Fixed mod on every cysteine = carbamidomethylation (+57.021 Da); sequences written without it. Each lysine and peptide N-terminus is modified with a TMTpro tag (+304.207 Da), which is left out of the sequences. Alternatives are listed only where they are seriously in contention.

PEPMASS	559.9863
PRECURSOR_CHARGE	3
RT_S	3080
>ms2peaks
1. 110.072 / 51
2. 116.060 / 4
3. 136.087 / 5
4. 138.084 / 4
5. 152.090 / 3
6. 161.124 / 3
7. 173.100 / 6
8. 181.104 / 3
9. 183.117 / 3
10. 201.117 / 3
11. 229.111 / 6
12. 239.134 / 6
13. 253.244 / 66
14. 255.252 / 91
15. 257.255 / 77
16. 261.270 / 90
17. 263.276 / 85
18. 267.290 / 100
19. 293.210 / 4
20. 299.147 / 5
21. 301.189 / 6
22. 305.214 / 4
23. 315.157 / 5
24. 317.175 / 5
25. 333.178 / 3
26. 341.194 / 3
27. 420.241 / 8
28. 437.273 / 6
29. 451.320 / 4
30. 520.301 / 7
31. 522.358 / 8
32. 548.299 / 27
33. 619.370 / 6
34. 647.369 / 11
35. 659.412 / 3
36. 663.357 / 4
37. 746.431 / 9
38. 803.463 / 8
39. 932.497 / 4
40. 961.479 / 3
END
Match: DQVVGESHAK, very high, 99%
Mods: only the fixed ones
Formula: C60[13C]14H122N16[15N]4O23
Precursor error: +1.7 ppm
Intensity explained: 20%
Cleavages seen: 9 of 9
Protein's organism: Cricetulus griseus
Labelled peaks: 110.072 Imm-H, 305.214 whole tag, 420.241 b1, 451.320 y1, 520.301 a2, 522.358 y2, 548.299 b2, 619.370 a3, 647.369 b3, 659.412 y3, 746.431 b4, 803.463 b5, 932.497 b6

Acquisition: The biological source of the sample is Cricetulus griseus. Sample conditions: run type: fraction series; strain: CHO-K1 GS; material: cells; extract: tryptic peptides, high pH reversed-phase fraction; fraction: fraction 1. Digestion protease: trypsin. Data were collected on timsTOF Pro.